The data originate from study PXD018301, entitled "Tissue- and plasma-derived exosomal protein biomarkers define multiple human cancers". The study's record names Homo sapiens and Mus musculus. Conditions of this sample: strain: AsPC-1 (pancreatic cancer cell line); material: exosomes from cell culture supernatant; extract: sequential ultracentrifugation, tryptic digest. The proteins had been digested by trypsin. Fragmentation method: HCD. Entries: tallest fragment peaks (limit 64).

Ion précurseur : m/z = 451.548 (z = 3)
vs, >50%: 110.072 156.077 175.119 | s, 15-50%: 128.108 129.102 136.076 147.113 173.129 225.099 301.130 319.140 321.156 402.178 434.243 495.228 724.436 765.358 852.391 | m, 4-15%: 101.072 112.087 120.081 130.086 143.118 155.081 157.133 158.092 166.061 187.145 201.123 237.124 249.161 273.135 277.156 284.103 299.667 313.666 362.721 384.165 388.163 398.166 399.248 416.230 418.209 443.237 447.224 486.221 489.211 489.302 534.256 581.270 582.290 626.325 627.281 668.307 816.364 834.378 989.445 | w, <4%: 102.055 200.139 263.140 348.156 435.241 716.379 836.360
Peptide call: VTYHSPSYVYH
How sure: 99%
Molecular formula: C64H85N15O18; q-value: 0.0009; Precursor neutral mass: 1351.622 Da; Termini: one end was not made by the enzyme; Stretches of unproven order: none
Fragment assignments: imm(H) = 110.072 | imm(Y) = 136.076 | y(1) = 156.077 | a(2) = 173.129 | b(2) = 201.123 | internal HS = 225.099 | internal YV = 263.140 | y(2)-H2O = 301.130 | y(2) = 319.140 | internal PSY = 348.156 | internal TYH-H2O = 384.165 | internal YHS = 388.163 | internal TYH = 402.178 | y(3) = 418.209 | internal PSYV = 447.224 | y(8)-H2O(2+) = 486.221 | internal TYHS = 489.211 | y(8)(2+) = 495.228 | y(4) = 581.270 | y(10)(2+) = 627.281 | y(5) = 668.307 | y(6) = 765.358 | y(7)-H2O = 834.378 | y(7) = 852.391 | y(8) = 989.445